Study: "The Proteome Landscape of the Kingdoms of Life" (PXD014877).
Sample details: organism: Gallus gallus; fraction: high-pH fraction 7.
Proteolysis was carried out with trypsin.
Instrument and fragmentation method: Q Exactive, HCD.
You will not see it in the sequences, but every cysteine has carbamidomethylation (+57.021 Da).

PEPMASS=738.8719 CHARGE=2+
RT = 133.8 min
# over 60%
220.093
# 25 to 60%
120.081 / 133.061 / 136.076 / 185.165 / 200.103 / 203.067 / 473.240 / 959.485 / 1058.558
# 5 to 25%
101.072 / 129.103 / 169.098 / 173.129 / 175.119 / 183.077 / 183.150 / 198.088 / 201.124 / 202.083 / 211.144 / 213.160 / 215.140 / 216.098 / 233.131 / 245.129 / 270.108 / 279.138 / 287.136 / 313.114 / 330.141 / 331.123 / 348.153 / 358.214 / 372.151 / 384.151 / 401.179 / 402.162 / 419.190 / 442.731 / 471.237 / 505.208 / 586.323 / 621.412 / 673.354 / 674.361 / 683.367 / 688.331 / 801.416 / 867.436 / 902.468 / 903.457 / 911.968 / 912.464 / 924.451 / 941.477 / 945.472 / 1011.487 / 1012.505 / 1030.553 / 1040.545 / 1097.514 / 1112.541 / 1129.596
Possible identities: {"LPFLDSQTGVAQSN": "high, 99%"}
Elemental formula: C64H101N17O23 | Monoisotopic mass: 1475.7256 Da | Error: +2.5 ppm | Explained intensity: 62% | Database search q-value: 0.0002 | Measured neutral mass: 1475.729 Da | Specificity: one end was not made by the enzyme
Fragment assignments: 101.07 is imm. Q, 120.08 is imm. F, 133.06 is y1, 183.15 is a2, 198.09 is int(SQ-H2O), 200.10 is int(AQ), 202.08 is y2-H2O, 203.07 is y2-NH3, 211.14 is b2, 216.10 is int(SQ), 220.09 is y2, 245.13 is int(PF), 287.14 is int(QTG), 330.14 is y3-H2O, 331.12 is y3-NH3, 348.15 is y3, 358.21 is b3, 401.18 is y4-H2O, 402.16 is y4-NH3, 419.19 is y4, 473.24 is int(PFLD), 586.32 is b5, 673.35 is b6, 688.33 is int(PFLDSQ), 801.42 is b7, 902.47 is b8, 941.48 is b9-H2O, 959.49 is b9, 1030.55 is a10, 1040.55 is b10-H2O, 1058.56 is b10, 1129.60 is b11